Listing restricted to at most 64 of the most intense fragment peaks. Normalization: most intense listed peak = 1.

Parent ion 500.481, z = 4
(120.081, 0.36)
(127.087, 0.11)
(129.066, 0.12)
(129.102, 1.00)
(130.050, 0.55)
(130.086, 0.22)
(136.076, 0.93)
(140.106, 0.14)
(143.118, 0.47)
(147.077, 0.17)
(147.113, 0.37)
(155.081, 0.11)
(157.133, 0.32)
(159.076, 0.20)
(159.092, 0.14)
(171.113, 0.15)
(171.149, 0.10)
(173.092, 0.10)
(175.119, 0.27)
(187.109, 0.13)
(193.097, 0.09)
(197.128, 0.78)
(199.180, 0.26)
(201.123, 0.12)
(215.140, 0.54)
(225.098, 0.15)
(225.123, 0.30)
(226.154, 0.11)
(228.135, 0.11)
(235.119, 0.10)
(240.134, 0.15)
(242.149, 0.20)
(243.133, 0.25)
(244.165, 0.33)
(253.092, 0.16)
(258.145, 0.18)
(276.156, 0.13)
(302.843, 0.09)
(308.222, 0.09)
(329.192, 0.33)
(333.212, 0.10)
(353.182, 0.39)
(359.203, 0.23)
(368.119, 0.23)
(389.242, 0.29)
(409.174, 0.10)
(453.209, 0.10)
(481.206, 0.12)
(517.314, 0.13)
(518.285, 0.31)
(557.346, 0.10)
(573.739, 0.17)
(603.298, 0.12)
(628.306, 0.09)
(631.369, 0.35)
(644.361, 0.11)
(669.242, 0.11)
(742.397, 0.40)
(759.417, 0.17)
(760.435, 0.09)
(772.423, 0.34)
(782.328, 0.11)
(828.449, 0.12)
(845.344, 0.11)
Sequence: DAYKDDHSVDIDDHILQ (low, 60%) or anything else (low, 40%)
Peak labels:
136.076	immonium Y
130.050	y1-NH3
243.133	y2-NH3
159.076	a2
242.149	y2-H2O
573.739	b10^2
147.077	y1
129.066	y1-H2O
845.344	b7

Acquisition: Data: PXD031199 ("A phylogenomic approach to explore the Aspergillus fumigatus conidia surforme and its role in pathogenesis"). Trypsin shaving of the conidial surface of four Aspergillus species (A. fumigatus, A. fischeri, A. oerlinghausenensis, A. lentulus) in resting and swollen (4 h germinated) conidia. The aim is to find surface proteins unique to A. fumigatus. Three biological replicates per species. The sample: material: conidial surface peptides (trypsin shaving); medium: potato dextrose agar. Proteolytic enzyme: trypsin. Instrument = Q Exactive HF.